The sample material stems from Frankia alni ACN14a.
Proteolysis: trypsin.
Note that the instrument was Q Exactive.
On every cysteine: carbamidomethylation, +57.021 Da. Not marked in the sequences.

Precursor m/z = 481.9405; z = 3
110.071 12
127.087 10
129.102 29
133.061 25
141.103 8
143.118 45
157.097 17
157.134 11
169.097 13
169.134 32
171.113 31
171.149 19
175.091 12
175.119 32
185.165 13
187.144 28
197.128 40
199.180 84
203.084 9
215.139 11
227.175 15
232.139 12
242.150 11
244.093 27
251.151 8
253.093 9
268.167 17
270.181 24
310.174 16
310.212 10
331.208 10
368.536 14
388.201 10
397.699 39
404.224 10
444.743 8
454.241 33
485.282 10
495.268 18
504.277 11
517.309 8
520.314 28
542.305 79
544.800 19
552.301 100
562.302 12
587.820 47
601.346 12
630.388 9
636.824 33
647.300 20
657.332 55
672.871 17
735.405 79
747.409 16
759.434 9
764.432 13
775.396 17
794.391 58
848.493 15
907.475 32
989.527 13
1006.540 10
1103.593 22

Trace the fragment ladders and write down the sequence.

The precursor m/z of 481.9405 at charge 3+ translates to a neutral mass of 1442.800 Da.

y ladder, starting at 19.018 for water plus a proton, read from the C-terminus:
y1 175.119: +156.101 = R
y2 232.139: +57.020 = G
y3 331.208: +99.069 = V
y5 485.282: +154.074 = a gap consistent with G + P
y6 542.305: +57.023 = G
y7 657.332: +115.027 = D
y8 794.391: +137.059 = H
y9 907.475: +113.084 = L/I
y10 1006.540: +99.065 = V
y11 1103.593: +97.053 = P
From the final y ion to the whole peptide (MH+): 340.21 = an unread stretch

Start at 1.007 (a proton) and follow the b series from the N-terminus:
b? 157.097: +156.090 = a gap consistent with R, or G + V
b? 270.181: +113.084 = L/I

b 270.181 plus y 1103.593 differs from the neutral mass plus two protons by 71.04 = A

Sequence with mass gaps: [gap 156.090]LAPVLHDG[gap 154.074]VGR. Mass does not tell L from I, so L stands for either.

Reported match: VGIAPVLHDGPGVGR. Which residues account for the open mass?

VG weighs 156.090, for the gap of 156.090.
PG weighs 154.074, for the gap of 154.074.
Whole peptide: calculated 1442.799 Da, measured 1442.800.

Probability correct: 0.99
Fragment annotation: 110.071 is imm(H), 129.102 is a2, 141.103 is int. AP-28, 143.118 is int. GI-28, 157.097 is b2, 169.097 is int. AP, 169.134 is int. PV-28, 171.113 is int. GI, 175.119 is y1, 197.128 is int. PV, 232.139 is y2, 242.150 is int. GIA, 251.151 is int. LH, 253.093 is int. HD, 268.167 is int. APV, 270.181 is b3, 310.212 is int. PVL, 331.208 is y3, 397.699 is y8^2, 454.241 is y9^2, 485.282 is y5, 542.305 is y6, 552.301 is y11^2, 562.302 is int. PVLHD, 587.820 is y12^2, 657.332 is y7, 672.871 is y14^2, 794.391 is y8, 907.475 is y9, 1006.540 is y10, 1103.593 is y11